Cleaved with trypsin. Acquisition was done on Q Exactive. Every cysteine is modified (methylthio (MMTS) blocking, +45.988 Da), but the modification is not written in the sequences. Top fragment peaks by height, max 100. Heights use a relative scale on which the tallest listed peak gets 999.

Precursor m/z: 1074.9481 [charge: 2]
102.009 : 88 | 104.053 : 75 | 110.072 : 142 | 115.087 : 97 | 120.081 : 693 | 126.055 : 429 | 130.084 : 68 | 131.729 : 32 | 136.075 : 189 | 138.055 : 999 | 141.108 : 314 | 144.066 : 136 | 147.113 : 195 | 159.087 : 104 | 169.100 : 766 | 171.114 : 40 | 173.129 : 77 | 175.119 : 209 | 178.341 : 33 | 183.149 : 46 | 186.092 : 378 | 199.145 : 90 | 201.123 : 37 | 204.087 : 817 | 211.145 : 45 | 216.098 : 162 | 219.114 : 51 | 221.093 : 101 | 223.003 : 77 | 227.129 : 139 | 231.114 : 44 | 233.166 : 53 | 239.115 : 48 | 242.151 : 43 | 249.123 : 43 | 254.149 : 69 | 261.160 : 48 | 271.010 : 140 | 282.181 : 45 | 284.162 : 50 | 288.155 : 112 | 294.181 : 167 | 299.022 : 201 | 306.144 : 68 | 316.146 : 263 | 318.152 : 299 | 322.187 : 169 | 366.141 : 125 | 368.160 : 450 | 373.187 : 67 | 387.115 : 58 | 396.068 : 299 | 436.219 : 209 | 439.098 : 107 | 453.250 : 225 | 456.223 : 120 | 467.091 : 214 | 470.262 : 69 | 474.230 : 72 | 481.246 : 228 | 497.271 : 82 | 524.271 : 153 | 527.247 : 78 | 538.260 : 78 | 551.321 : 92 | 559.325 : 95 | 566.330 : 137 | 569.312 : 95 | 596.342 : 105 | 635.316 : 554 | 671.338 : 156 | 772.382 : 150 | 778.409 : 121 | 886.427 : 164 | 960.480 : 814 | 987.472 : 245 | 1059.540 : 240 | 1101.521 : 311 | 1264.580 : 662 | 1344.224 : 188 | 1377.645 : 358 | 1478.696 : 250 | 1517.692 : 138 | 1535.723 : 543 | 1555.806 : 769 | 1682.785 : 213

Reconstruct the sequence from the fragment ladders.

Precursor at m/z 1074.9481 and 2+, hence neutral mass 2147.882 Da.

Take water plus a proton (19.018) as the start and read the y series from the C-terminus:
y1 147.113: +128.095 = K
y2 294.181: +147.068 = F
y4 524.271: +230.090 = a gap (could be E + T, or M + V, in either order)
y5 671.338: +147.067 = F
y6 772.382: +101.044 = T
y7 886.427: +114.045 = N
y8 987.472: +101.045 = T
y9 1101.521: +114.049 = N
y10 1264.580: +163.059 = Y
y11 1377.645: +113.065 = L/I
y12 1478.696: +101.051 = T
y13 1535.723: +57.027 = G
y14 1682.785: +147.062 = F
Subtracting the last y ion from MH+: 466.10 = an unread stretch

From these steps alone: (466.10 Da)FGTLYNTNTF(230.090 Da)FK. Any L could be I.

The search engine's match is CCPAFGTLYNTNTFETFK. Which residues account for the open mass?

- C(mmts)C(mmts)PA: calculated 466.084, observed 466.10
- ET: calculated 230.090, observed 230.090
Total: 2147.882 Da calculated, 2147.882 Da from the precursor.

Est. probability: 0.99
Fragment matches: {"imm. F": 120.081, "y10": 1264.580, "y13": 1535.723, "y11": 1377.645, "y9": 1101.521, "y12": 1478.696, "y8": 987.472, "b4": 467.091, "y14": 1682.785, "y1": 147.113, "imm. Y": 136.075, "y2": 294.181, "y7": 886.427, "y5": 671.338, "y4": 524.271, "y6": 772.382, "a2": 271.010, "a4": 439.098, "internal PAFGT": 474.230, "y1-NH3": 130.084, "internal FGT": 306.144, "internal PAFG": 373.187}
Apparently also in the isolation window: YGFLLPASQIVPTAQETWK [z=2] - b2 221.093, b3 368.160, b4 481.246, y8 960.480, y9 1059.540, y14 1555.806